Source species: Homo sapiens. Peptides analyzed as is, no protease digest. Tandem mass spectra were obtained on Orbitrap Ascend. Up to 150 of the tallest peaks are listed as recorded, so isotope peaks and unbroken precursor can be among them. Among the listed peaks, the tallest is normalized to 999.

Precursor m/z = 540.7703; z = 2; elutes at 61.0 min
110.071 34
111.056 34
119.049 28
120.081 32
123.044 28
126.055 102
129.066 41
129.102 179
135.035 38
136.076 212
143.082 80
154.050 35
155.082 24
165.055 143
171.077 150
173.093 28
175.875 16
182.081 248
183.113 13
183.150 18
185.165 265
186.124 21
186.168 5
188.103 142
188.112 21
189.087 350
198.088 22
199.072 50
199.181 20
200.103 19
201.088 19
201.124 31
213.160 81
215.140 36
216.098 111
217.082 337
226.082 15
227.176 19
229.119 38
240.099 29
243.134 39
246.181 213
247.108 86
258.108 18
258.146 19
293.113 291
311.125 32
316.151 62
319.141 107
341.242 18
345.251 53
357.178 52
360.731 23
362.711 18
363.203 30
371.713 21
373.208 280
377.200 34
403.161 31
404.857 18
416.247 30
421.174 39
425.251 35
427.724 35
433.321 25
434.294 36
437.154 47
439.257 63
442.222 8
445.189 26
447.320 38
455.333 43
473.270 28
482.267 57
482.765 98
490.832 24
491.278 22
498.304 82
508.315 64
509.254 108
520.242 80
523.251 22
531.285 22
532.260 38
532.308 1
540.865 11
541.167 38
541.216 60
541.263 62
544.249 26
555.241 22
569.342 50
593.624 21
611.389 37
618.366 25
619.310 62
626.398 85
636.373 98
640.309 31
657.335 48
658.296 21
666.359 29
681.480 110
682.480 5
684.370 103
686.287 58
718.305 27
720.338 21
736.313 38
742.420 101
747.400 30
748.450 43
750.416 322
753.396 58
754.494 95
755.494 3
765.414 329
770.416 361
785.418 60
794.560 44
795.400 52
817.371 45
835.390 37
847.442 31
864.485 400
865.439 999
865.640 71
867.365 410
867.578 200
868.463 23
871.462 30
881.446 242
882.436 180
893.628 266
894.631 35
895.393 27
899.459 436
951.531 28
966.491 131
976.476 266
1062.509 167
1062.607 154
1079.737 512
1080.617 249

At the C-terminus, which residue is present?
It is tyrosine (Y).

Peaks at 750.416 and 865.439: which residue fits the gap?
The residue mass of aspartate (D) is 115.027, which matches the gap of 115.023.

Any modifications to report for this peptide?
No, none to report.

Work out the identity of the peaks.
mz,ion
136.076,immonium Y
182.081,y1
188.103,a2
198.088,b2-18
199.072,b2-17
216.098,b2
293.113,y2-18
311.125,y2
377.200,b7-17^2
532.260,precursor-17^2
544.249,b5
640.309,b6-17
657.335,b6
742.420,a7
750.416,y6
753.396,b7-17
770.416,b7
865.439,y7
871.462,a8
881.446,b8-18
882.436,b8-17
899.459,b8
966.491,y8

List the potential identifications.
1) NTDGRLLEY - secure, 99%
Probable co-eluting peptide: VLLKARLVPA/2 at m/z 540.37, with b2 213.160, y6 626.398, b6 681.480, y7 754.494, b7 794.560, y8 867.578, b8 893.628